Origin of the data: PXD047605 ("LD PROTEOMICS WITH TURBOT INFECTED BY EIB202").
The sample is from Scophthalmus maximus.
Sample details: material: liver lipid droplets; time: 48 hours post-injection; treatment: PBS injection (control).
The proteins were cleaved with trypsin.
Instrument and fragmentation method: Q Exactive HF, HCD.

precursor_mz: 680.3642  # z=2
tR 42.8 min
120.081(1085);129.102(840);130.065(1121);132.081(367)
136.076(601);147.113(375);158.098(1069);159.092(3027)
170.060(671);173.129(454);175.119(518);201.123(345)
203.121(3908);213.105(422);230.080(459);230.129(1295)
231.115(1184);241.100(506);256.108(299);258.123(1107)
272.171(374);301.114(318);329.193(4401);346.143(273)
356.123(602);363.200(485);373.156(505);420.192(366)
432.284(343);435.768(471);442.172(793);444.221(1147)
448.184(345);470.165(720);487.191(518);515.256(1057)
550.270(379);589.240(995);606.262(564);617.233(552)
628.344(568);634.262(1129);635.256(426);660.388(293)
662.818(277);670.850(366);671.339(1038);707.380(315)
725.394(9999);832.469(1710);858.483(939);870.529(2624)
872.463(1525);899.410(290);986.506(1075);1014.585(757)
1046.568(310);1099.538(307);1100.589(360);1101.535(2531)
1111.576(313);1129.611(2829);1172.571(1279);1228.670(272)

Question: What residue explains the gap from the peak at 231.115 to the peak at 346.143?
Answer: It works out to 115.028, which fits aspartate (D) (residue mass 115.027).

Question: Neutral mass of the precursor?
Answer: 1358.714 Da, from (m/z − 1.00728) × 2.

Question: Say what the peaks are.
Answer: 147.113 y1 | 432.284 y4 | 660.388 y6 | 870.529 y8 | 435.768 y8^2+ | 1014.585 y10 | 1129.611 y11 | 1228.670 y12 | 231.115 b2 | 346.143 b3 | 129.102 y1-H2O | 201.123 y2-NH3 | 213.105 b2-H2O | 203.121 a2

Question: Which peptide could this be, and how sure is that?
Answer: MVDGSPIEVTLAK
Certainty: 99%
Lower-ranked matches: none

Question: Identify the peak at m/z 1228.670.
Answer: Ion y12 is the peak at m/z 1228.670: the last 12 residues (VDGSPIEVTLAK), charge 1+.

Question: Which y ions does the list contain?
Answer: y1, y4, y6, y8, y10, y11 and y12.